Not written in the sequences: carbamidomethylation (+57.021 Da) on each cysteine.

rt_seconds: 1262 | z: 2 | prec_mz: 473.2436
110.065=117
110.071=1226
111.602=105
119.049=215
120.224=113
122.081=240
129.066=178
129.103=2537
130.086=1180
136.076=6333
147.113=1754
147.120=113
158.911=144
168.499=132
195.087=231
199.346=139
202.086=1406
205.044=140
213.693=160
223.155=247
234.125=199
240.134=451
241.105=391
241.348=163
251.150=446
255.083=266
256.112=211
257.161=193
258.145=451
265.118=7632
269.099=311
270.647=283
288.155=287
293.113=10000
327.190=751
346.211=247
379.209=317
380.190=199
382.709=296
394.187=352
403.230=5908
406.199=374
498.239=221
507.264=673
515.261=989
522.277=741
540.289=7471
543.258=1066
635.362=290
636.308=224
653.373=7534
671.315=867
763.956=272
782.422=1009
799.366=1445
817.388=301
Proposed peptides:
1. YEIHGAQK (almost certain)
PTMs: none | Chemical formula: C42H64N12O13 | Theoretical neutral mass: 944.4716 Da | Cleavages seen: 7 of 7 | Protein match: Tyrosine-protein phosphatase non-receptor type 12 (PTPN12, Q05209) | Residues: 301-308
Ion assignments:
293.113: b2
265.118: a2
653.373: y6
540.289: y5
136.076: immonium Y
403.230: y4
129.103: y1-H2O
147.113: y1
799.366: b7
110.071: immonium H
130.086: y1-NH3
543.258: b4
782.422: y7
515.261: a4
671.315: b6
327.190: y6^2
258.145: y2-NH3
251.150: int(IH)
406.199: b3
394.187: int(HGAQ)
379.209: int(IHGA)
382.709: y7-H2O^2
270.647: y5^2
223.155: int(IH-CO)
346.211: y3
195.087: int(HG)
257.161: y2-H2O
129.066: int(GA)

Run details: Sample species: Homo sapiens. Fragmented using HCD.